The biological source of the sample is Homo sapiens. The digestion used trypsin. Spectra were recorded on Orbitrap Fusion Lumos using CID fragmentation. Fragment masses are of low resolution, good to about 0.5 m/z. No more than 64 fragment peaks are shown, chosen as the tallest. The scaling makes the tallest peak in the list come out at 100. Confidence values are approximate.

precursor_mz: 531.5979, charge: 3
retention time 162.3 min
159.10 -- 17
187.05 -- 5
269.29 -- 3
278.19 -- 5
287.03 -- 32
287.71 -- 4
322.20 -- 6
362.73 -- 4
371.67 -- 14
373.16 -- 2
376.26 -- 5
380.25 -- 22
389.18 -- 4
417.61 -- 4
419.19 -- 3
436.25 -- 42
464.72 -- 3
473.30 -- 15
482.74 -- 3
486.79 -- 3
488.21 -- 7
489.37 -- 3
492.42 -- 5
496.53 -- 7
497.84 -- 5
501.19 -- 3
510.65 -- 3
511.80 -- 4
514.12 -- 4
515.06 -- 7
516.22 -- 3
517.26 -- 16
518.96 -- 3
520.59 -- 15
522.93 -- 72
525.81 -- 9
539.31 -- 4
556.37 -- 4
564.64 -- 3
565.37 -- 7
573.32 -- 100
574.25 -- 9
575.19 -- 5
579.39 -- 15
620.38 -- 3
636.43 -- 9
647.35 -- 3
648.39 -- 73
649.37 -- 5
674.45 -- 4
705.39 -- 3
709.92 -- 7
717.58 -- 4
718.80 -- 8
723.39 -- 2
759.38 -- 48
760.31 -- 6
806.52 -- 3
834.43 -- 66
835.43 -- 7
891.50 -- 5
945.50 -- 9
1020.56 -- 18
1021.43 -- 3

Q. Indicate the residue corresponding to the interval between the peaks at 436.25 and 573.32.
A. Subtraction gives 137.07, which matches the residue mass of histidine (H) (137.06).

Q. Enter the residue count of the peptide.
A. 9 amino acid residues.

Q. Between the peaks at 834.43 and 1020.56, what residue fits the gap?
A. The gap amounts to 186.13; the matching residue is tryptophan (W) at residue mass 186.08.

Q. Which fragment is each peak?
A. 322.20 = y2, 436.25 = y3, 573.32 = y4, 287.03 = y4^2, 759.38 = y5, 380.25 = y5^2, 945.50 = y6, 473.30 = y6^2, 517.26 = b2, 648.39 = b3, 834.43 = b4, 1020.56 = b5, 579.39 = b6^2, 636.43 = b7^2, 709.92 = b8^2, 419.19 = y3-NH3, 620.38 = a3, 371.67 = y5-NH3^2 or y5-H2O^2, 525.81 = p-H2O^3, 159.10 = imm W, 574.25 = y4+i, 649.37 = b3+i, 760.31 = y5+i, 835.43 = b4+i, 1021.43 = b5+i

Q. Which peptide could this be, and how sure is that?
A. {"[TMT6plex]-TWMWWHNFR": 0.99}

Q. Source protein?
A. Protein arginine N-methyltransferase 5 (PRMT5, O14744), residues 185 to 193.